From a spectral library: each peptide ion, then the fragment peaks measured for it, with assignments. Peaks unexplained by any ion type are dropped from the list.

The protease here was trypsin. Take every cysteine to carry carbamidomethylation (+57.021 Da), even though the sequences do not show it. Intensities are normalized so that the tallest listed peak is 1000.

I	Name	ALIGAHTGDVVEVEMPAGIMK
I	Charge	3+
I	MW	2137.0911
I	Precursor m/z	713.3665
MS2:
[278.150,83] [y2]
[367.168,25] [int GAHT]
[391.232,66] [y3]
[448.254,33] [y4]
[468.248,57] [b10 2+]
[616.343,1000] [y6]
[631.838,78] [b13 2+]
[721.398,36] [b8]
[747.383,265] [y7]
[836.424,111] [b9]
[848.385,25] [y16-NH3 2+]
[858.424,62] [y8-H2O]
[876.426,272] [y8]
[935.492,110] [b10]
[975.493,316] [y9]
[1034.559,155] [b11]
[1104.526,41] [y10]
[1163.599,542] [b12]
[1391.715,190] [b14]
ID confidence: 0.99